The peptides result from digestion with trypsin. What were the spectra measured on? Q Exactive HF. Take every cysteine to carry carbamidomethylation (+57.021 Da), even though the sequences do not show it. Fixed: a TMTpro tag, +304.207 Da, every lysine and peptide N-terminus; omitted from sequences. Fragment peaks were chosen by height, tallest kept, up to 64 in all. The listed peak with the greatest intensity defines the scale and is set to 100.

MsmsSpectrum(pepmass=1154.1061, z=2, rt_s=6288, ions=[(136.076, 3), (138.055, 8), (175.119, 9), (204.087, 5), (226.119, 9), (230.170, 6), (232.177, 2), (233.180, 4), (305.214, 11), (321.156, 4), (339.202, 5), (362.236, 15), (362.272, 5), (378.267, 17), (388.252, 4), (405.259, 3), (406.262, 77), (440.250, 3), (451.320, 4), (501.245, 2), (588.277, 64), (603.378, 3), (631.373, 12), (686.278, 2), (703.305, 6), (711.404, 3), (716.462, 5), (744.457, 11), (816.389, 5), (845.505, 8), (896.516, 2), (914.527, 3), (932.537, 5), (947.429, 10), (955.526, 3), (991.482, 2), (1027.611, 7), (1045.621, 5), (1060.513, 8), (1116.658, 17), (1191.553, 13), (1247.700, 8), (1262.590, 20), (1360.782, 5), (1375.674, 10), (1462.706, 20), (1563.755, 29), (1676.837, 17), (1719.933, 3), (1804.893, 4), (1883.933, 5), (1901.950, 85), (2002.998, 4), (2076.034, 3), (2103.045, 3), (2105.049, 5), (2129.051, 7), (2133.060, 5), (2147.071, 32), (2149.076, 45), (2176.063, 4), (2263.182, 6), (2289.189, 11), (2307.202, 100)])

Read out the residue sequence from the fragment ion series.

The precursor sits at m/z 1154.1061 with charge 2+, so the neutral mass is 2306.198 Da.

The y ions, taken from the C-terminus, build up from water plus a proton (19.018):
y1 175.119: +156.101 = R
y3 501.245: +326.126 = a gap consistent with Y + Y
y4 588.277: +87.032 = S
y5 703.305: +115.028 = D
y6 816.389: +113.084 = L/I
y7 947.429: +131.040 = M
y8 1060.513: +113.084 = L/I
y9 1191.553: +131.040 = M
y10 1262.590: +71.037 = A
y11 1375.674: +113.084 = L/I
y12 1462.706: +87.032 = S
y13 1563.755: +101.049 = T
y14 1676.837: +113.082 = L/I
y15 1804.893: +128.056 = Q
y16 1901.950: +97.057 = P
Last y -> MH+ (whole peptide): 405.25 = T with the terminal +304.21

We read the b series from the N-terminus, starting from a proton (1.007):
b1 406.262: +405.255 = T with the terminal +304.21
b3 631.373: +225.111 = a gap that could be P + Q
b4 744.457: +113.084 = L/I
b5 845.505: +101.048 = T
b6 932.537: +87.032 = S
b7 1045.621: +113.084 = L/I
b8 1116.658: +71.037 = A
b9 1247.700: +131.042 = M
b10 1360.782: +113.082 = L/I
b 1719.933: +359.151 = a gap, not read here

Combined: TPQLTSLAMLMLDS(326.126 Da)R. These steps give only the mass of each gap. Leu and Ile weigh the same, so both are written L.

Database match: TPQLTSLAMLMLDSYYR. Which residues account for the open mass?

326.126 = YY (calculated 326.127)
Calculated mass 2306.198 Da; observed 2306.198 Da.

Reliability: 99%
Labelled peaks: Y immonium (136.076); y(1) (175.119); PQ internal (226.119); intact tag (305.214); y(2)-NH3 (321.156); PQL internal (339.202); a(1) (378.267); b(1) (406.262); PQLT internal (440.250); y(3) (501.245); y(4) (588.277); a(3) (603.378); b(3) (631.373); y(5)-NH3 (686.278); y(5) (703.305); a(4) (716.462); b(4) (744.457); y(6) (816.389); b(5) (845.505); b(6)-H2O (914.527); b(6) (932.537); y(7) (947.429); b(7)-H2O (1027.611); b(7) (1045.621); y(8) (1060.513); b(8) (1116.658); y(9) (1191.553); b(9) (1247.700); y(10) (1262.590); b(10) (1360.782); y(11) (1375.674); y(12) (1462.706); y(13) (1563.755); y(14) (1676.837); b(13) (1719.933); y(15) (1804.893); y(16)-H2O (1883.933); y(16) (1901.950); prec (2307.202)